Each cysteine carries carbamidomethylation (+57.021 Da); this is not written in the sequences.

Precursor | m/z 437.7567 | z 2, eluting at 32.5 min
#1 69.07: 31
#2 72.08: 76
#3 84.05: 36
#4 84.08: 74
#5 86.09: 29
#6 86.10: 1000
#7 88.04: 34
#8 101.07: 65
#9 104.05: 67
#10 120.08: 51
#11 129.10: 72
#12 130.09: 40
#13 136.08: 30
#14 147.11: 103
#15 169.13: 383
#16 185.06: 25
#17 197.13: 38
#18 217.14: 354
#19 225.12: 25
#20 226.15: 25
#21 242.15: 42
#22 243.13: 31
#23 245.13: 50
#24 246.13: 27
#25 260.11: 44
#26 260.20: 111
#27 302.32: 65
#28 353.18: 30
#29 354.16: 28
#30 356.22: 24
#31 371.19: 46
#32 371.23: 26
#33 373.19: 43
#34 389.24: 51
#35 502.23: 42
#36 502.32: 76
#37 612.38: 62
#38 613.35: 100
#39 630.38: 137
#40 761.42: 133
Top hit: IMQLELK
Conf.: near certain
Lower-ranked matches: none in contention
Modifications: none
Precursor mass error: -0.6 ppm
Bonds covered: 6 of 6
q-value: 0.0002
Protein: Axoneme-associated protein GASP-180 (QR46_0643, A0A132NZ22)
Neutral mass: 873.499 Da
Order not fixed by the main ion series: none
Ions assigned:
86.10,imm(L/I)
217.14,a(2)
630.38,y(5)
761.42,y(6)
260.20,y(2)
147.11,y(1)
613.35,y(5)-NH3
502.32,y(4)
84.08,imm(K-NH3)
129.10,y(1)-H2O
104.05,imm(M)
101.07,imm(Q)
612.38,y(5)-H2O
389.24,y(3)
245.13,b(2)
371.19,internal QLE
260.11,internal MQ
373.19,b(3)
242.15,internal QL
502.23,internal MQLE
130.09,y(1)-NH3
84.05,imm(E-H2O)
243.13,internal LE
353.18,internal QLE-H2O
225.12,internal LE-H2O
356.22,internal LEL

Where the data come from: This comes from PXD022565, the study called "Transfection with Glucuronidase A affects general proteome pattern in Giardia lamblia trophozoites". Derived from Giardia duodenalis assemblage B. Conditions of this sample: strain: WBC6; material: trophozoites; genotype: wild type (untransfected); medium: modified TYI-S-33. Enzymatic digestion was performed using trypsin. Mass spectrometer Q Exactive HF, fragmentation HCD.